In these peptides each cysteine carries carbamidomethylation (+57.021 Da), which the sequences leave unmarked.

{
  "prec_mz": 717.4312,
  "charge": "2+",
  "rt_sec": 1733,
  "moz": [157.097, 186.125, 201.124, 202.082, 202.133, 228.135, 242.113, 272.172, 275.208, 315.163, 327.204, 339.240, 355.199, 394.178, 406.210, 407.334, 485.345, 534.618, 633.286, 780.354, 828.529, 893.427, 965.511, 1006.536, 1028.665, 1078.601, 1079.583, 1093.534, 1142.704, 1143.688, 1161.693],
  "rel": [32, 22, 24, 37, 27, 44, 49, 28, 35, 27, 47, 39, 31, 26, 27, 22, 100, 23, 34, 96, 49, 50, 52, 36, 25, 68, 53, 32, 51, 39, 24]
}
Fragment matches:
| m/z | ion |
|---|---|
| 275.208 | y(2) +KK |
| 485.345 | y(4) +PL |
| 828.529 | y(7) +VMI |
| 1028.665 | y(9) +SL |
| 1142.704 | y(10) +N |
| 406.210 | b(3) +YKN |
| 339.240 | int. PLK |
First choice: YKNSLVMIPLKK
Confidence: probable
Competing matches: -
Modified residues: none
Calculated monoisotopic mass: 1432.8476 Da
Bond coverage: 5 of 11
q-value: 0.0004
Neutral mass: 1432.848 Da

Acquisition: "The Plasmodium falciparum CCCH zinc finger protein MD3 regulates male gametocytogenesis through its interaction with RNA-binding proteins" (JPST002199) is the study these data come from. Experimental condition: organism: Plasmodium falciparum. For digestion, trypsin was used. Acquired with HCD fragmentation.